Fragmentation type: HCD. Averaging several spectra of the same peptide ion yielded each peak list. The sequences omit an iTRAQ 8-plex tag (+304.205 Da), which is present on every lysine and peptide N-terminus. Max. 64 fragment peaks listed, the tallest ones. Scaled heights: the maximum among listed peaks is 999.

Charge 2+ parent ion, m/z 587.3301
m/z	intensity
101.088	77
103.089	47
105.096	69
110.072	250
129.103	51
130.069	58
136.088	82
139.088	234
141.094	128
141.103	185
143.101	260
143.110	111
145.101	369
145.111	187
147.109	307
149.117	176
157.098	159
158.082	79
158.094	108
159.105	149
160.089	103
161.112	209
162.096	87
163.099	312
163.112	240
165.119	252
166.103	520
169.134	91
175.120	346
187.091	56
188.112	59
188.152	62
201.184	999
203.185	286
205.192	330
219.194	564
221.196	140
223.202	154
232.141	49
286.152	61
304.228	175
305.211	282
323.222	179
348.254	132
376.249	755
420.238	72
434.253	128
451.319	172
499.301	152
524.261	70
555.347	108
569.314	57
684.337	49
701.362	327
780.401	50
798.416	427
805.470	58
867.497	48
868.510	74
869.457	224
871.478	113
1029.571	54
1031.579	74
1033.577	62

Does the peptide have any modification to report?
Yes. Modification(s): deamidation on N3.

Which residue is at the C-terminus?
That is arginine (R).

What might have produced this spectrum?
{"APN[Deamidated]SPVAGR": 0.99}

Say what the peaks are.
175.120: y1
232.141: y2
499.301: y5
701.362: y7
798.416: y8
376.249: b1
871.478: b6
158.094: y1-NH3
286.152: y3-NH3
569.314: y6-NH3
684.337: y7-NH3
780.401: y8-H2O
348.254: a1
305.211: whole tag

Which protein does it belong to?
Phosphate acetyltransferase (pta, P0A9M8), residues 640 to 648.

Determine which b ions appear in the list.
b1 and b6.

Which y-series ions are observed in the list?
y1, y2, y5, y7 and y8.

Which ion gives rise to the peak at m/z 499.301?
The peak at m/z 499.301 is assigned to y5, which represents the last 5 residues (PVAGR), charge 1+.